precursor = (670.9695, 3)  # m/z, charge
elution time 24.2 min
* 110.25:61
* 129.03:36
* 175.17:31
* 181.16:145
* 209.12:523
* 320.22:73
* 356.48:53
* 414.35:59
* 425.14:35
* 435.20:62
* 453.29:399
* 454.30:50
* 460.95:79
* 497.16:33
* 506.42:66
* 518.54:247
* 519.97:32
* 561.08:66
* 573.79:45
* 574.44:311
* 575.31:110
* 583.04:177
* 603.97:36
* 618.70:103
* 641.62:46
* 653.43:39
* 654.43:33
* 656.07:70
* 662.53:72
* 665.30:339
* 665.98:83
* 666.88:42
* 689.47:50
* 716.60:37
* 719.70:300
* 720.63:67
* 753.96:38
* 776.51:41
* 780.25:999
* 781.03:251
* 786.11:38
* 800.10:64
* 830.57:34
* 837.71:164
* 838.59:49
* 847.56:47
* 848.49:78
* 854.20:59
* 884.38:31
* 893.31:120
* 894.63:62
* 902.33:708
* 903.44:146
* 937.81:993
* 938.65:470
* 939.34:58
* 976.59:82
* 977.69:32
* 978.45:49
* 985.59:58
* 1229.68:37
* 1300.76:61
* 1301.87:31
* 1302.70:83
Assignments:
y1 +R: 175.17
y4 +PAA: 414.35
y5 +C[Carbamidomethyl]: 574.44
y6 +D: 689.47
y7 +S: 776.51
y8 +A: 847.56
y9 +E: 976.59
y14++: 780.25
y15++ +D: 837.71
y16++ +E: 902.33
y17++ +A: 937.81
b2 +HA: 209.12
b4 +ED: 453.29
b8++: 460.95
b9++ +D: 518.54
b10++ +E: 583.04
b11++ +A: 618.70
b13++ +SD: 719.70
b3-H2O: 320.22
b4-H2O: 435.20
a2: 181.16
y16-H2O++ or y16-NH3++: 893.31
prec-H2O+++: 665.30
b4 isotope: 454.30
y5 isotope: 575.31
y9 isotope: 977.69
What it could be:
1. HAEDTRPLDEASDC[Carbamidomethyl]PAAR: 0.99
PTMs: carbamidomethylation on C14
Bond coverage: 12 of 17
Source protein: Queuine tRNA-ribosyltransferase (tgt, A0A1S1P333)
Taxon: Methylorubrum extorquens
Precursor neutral mass: 2009.887 Da

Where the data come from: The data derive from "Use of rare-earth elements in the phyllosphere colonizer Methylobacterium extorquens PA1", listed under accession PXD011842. Source species: Methylorubrum extorquens PA1. The sample: strain: PA1; material: bacterial cells. Proteolytic enzyme: trypsin. Acquired on Orbitrap Fusion with HCD. Expect fragment mass errors of up to 0.5 m/z.